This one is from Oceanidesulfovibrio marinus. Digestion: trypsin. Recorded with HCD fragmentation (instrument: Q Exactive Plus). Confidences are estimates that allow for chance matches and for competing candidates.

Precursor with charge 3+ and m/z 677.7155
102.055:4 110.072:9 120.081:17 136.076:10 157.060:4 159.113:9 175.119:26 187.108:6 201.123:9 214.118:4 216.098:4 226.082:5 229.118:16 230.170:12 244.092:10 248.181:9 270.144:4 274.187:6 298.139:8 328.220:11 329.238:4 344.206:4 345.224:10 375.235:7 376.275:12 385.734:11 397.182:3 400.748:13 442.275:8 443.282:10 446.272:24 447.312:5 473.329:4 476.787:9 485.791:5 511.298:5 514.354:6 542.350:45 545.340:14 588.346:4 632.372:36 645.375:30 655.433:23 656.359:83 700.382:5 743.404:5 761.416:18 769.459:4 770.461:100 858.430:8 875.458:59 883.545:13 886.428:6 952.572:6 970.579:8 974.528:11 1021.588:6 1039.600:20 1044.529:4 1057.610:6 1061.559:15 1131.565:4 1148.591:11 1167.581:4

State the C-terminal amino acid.
Arginine [R].

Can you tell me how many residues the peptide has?
A total of 17 residues.

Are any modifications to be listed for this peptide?
Yes, it has a TMT 6/10/11-plex tag on the N-terminus.

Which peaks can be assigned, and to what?
175.119 y1 +R; 274.187 y2 +V; 345.224 y3 +A; 446.272 y4 +T; 545.340 y5 +V; 632.372 y6 +S; 761.416 y7 +E; 875.458 y8 +N; 974.528 y9 +V; 1061.559 y10 +S; 1148.591 y11 +S; 329.238 b1 +(tmt)-V; 443.282 b2 +N; 542.350 b3 +V; 655.433 b4 +L; 770.461 b5 +D; 883.545 b6 +L; 970.579 b7 +S; 1057.610 b8 +S; 743.404 y7-H2O; 858.430 y8-NH3; 1044.529 y10-NH3; 1131.565 y11-NH3; 952.572 b7-H2O; 1039.600 b8-H2O; 514.354 a3; 159.113 internal SV-CO; 187.108 internal SV; 201.123 internal LS; 214.118 internal NV; 216.098 internal NE-CO; 226.082 internal NE-H2O; 229.118 internal LD; 244.092 internal NE; 102.055 E immonium; 230.170 intact tag

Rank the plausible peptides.
  (tmt)-VNVLDLSSVNESVTAVR	0.99